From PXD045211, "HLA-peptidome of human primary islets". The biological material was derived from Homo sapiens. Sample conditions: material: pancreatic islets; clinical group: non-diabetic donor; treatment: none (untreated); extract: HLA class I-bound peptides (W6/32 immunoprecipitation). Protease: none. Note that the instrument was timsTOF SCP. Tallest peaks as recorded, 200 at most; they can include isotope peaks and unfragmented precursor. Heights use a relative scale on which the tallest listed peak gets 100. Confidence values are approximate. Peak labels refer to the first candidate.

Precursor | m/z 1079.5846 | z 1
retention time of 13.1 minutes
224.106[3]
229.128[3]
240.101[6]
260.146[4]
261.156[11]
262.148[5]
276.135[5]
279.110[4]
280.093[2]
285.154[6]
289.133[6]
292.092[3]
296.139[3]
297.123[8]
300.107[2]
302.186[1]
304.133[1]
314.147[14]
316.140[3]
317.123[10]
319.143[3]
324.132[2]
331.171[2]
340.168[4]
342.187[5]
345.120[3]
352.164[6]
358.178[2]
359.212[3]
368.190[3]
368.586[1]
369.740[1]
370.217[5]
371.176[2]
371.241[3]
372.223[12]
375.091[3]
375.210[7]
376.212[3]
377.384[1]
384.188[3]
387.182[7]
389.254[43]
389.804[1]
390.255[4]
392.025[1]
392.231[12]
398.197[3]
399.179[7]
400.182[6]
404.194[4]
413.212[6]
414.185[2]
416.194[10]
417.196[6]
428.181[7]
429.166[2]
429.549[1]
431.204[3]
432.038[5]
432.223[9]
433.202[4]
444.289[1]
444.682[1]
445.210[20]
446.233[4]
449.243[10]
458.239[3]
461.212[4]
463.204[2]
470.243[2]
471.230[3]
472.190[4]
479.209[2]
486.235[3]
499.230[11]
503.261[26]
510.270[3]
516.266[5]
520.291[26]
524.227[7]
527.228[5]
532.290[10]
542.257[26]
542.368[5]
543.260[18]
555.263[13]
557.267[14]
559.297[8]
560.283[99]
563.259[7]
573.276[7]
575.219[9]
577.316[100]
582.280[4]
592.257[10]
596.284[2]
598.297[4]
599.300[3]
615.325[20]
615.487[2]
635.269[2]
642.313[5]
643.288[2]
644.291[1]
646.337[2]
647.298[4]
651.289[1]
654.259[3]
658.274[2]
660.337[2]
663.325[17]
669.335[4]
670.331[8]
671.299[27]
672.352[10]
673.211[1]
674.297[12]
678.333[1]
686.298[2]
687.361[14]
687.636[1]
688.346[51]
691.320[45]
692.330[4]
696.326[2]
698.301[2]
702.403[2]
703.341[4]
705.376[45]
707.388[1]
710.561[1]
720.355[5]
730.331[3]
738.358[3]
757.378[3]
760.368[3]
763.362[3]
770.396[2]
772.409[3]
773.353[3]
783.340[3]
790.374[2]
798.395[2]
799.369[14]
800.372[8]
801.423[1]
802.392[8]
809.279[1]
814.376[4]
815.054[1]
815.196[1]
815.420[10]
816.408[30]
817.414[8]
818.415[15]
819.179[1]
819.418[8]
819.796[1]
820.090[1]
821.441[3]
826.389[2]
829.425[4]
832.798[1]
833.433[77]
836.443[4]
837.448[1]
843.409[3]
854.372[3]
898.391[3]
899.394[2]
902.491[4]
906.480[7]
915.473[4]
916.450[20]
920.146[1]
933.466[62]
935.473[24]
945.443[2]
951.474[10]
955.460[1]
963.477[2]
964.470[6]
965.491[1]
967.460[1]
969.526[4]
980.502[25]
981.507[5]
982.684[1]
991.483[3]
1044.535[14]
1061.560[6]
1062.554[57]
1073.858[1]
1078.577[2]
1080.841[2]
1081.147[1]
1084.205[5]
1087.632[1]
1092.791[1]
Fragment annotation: 261.16 [y2]; 389.25 [y3]; 520.29 [y4]; 577.32 [y5]; 705.38 [y6]; 833.43 [y7]; 980.50 [y8]; 375.21 [b3]; 503.26 [b4]; 560.28 [b5]; 691.32 [b6]; 933.47 [b8]; 371.24 [y3-H2O]; 688.35 [y6-NH3]; 816.41 [y7-NH3]; 963.48 [y8-NH3]; 486.24 [b4-NH3]; 674.30 [b6-NH3]; 801.42 [b7-H2O]; 802.39 [b7-NH3]; 916.45 [b8-NH3]; 532.29 [a5]; 663.33 [a6]; 1061.56 [precursor-H2O]; 1062.55 [precursor-NH3]; 260.15 [int(MK)]; 276.14 [int(FQ)]; 314.15 [int(QQG)]; 404.19 [int(FQQ)]; 431.20 [int(GMKN)]; 461.21 [int(FQQG)]; 376.21 [b3 13C]; 390.26 [y3 13C]; 692.33 [b6 13C]; 817.41 [y7-NH3 13C]; 981.51 [y8 13C]
Putative peptide: VFQQGMKNK
Match confidence: 99%
Could also be: -
Modified residues: none | Theoretical neutral mass: 1078.5593 Da | Share of listed intensity explained: 52% | Backbone bonds with an ion: 8 of 8 | Precursor neutral mass: 1078.577 Da | Stretches of unproven order: none